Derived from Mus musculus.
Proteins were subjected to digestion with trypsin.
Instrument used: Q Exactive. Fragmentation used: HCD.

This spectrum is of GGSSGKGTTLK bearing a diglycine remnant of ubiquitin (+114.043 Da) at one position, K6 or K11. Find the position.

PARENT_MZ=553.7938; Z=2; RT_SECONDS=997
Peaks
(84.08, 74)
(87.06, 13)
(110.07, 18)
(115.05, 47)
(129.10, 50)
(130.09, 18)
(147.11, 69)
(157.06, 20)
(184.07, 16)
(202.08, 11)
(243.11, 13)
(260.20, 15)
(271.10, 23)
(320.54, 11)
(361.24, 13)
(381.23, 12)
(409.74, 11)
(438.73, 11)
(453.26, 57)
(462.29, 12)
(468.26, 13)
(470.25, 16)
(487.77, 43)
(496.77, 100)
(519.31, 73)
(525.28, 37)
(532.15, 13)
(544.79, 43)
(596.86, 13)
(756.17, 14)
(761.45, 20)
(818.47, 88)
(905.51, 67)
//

Localized to K6: GGSSGK(+114.04)GTTLK. Supporting ion data: y1 at 147.11, y2 at 260.20 and y5 at 519.31. Fit: K6, not K11.

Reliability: 0.99
Peak identities:
- y1, 147.11
- y2, 260.20
- y3, 361.24
- y4, 462.29
- y5, 519.31
- y6, 761.45
- y6++, 381.23
- y7, 818.47
- y7++, 409.74
- y8, 905.51
- y8++, 453.26
- y9++, 496.77
- y10++, 525.28
- b2, 115.05
- b3, 202.08
- y1-H2O, 129.10
- y1-NH3, 130.09
- y9-H2O++, 487.77
- b3-H2O, 184.07
- b4-H2O, 271.10
- a2, 87.06
- precursor-H2O++, 544.79
- Imm-K-NH3, 84.08